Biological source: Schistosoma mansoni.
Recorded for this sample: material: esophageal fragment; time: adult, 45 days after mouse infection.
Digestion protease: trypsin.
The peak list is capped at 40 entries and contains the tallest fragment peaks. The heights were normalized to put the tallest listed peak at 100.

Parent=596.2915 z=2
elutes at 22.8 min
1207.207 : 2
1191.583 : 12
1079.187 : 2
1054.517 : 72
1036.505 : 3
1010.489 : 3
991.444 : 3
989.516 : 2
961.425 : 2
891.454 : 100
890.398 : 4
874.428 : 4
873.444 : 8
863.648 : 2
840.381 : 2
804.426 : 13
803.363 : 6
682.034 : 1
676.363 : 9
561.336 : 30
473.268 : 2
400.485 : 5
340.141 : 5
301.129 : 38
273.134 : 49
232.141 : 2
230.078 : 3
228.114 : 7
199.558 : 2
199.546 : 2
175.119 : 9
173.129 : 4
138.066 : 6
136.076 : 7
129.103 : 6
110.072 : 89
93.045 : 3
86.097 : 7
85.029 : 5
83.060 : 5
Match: HYSQDALTTR (prob. 99%)
Modified residues: none | Precursor error: +0.4 ppm | Bond coverage: 6 of 9 | Protein match: DUF4296 domain-containing protein (A0A3Q0KK58) | Position in protein: 20-29 | Protein's organism: Schistosoma mansoni | Stretches of unproven order: A6-T9
Ion assignments: 175.12 -> y1 +R; 561.34 -> y5; 676.36 -> y6 +D; 804.43 -> y7 +Q; 891.45 -> y8 +S; 1054.52 -> y9 +Y; 301.13 -> b2 +HY; 473.27 -> y4-NH3; 873.44 -> y8-H2O; 874.43 -> y8-NH3; 1036.51 -> y9-H2O; 273.13 -> a2; 1191.58 -> p; 86.10 -> immonium L/I; 110.07 -> immonium H; 136.08 -> immonium Y